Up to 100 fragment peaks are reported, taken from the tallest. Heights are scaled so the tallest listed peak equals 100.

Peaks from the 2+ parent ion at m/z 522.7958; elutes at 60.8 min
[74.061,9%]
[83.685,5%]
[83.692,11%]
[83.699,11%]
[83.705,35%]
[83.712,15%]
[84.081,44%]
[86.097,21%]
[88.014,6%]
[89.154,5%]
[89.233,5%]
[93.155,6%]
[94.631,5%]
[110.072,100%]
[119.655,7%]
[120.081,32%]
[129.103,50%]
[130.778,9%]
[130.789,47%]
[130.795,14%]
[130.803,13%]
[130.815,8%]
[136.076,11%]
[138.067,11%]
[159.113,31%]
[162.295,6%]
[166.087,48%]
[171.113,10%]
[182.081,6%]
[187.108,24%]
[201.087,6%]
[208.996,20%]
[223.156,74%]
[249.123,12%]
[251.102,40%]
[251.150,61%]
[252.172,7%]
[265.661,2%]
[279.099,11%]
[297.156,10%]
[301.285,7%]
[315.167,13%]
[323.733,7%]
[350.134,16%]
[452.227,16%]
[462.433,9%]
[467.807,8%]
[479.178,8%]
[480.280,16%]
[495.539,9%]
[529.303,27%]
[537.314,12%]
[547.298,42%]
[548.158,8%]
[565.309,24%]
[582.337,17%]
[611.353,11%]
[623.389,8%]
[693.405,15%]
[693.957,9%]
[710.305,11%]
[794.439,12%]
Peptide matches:
1. HINSIKSVF (confidence 99%)
Elemental formula: C48H77N13O13
Calculated monoisotopic mass: 1043.5764 Da
Error: +0.6 ppm
Explained intensity: 52%
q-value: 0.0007
Peak identities:
mz,ion
84.08,immonium K-NH3
86.10,immonium L/I
110.07,immonium H
120.08,immonium F
159.11,int. SV-CO
166.09,y1
187.11,int. SV
223.16,a2
251.15,b2
297.16,int. INS-H2O
315.17,int. INS
452.23,b4
480.28,y4
537.31,a5
547.30,b5-H2O
565.31,b5
693.41,b6
794.44,y7

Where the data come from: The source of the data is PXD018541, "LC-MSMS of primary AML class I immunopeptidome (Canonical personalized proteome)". The sample originates from Homo sapiens. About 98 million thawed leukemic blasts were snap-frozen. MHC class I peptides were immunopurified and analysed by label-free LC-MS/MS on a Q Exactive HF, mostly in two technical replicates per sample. Sample conditions: material: leukemic blasts; clinical group: acute myeloid leukemia; extract: MHC class I peptides. Measurement was carried out with no protease digestion. Measurements were performed with Q Exactive HF as the instrument.